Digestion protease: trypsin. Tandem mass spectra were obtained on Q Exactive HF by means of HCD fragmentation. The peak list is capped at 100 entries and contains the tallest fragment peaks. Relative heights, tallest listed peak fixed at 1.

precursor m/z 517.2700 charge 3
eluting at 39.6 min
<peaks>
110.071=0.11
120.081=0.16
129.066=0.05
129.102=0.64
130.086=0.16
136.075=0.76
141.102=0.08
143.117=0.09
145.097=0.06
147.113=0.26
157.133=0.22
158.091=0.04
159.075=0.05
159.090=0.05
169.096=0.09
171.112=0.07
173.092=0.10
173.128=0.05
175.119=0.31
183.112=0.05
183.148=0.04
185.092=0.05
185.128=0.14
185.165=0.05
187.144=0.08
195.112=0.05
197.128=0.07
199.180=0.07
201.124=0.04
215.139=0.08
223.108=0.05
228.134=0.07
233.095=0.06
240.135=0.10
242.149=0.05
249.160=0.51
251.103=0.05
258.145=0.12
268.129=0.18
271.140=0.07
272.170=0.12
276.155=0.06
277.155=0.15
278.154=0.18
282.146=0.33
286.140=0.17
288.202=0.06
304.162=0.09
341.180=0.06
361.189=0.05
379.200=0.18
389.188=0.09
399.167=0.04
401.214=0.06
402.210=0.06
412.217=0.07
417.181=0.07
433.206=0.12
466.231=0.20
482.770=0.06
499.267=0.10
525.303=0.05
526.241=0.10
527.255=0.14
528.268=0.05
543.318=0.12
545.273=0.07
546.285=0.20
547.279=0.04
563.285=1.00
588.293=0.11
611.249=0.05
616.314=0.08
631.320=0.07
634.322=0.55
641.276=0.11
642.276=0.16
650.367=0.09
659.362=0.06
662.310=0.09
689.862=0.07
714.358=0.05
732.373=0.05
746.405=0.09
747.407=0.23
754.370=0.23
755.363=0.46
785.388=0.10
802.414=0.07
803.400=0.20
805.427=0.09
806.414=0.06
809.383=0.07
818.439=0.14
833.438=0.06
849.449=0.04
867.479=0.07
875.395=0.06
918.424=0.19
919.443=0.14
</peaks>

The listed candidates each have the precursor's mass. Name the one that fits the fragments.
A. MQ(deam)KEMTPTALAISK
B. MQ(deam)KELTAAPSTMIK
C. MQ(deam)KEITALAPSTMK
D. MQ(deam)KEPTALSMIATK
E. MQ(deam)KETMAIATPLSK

C, peptide MQ(deam)KEITALAPSTMK.

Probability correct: 95%
Peak assignments: y5 563.285, y1-H2O 129.102, y6 634.322, y5^2 282.146, y1 147.113, y7 747.407, b7 803.400, y4 466.231, y3 379.200, y2 278.154, internal PST-H2O 268.129, internal PST 286.140, y1-NH3 130.086, y8 818.439, b7-H2O 785.388, b3 389.188, y6-H2O 616.314, b5 631.320, y5-H2O 545.273, internal PSTM 417.181, y8-NH3^2 401.214, a2 233.095, b7^2 402.210, b6 732.373, b6-H2O 714.358, a3 361.189, b4-NH3^2 251.103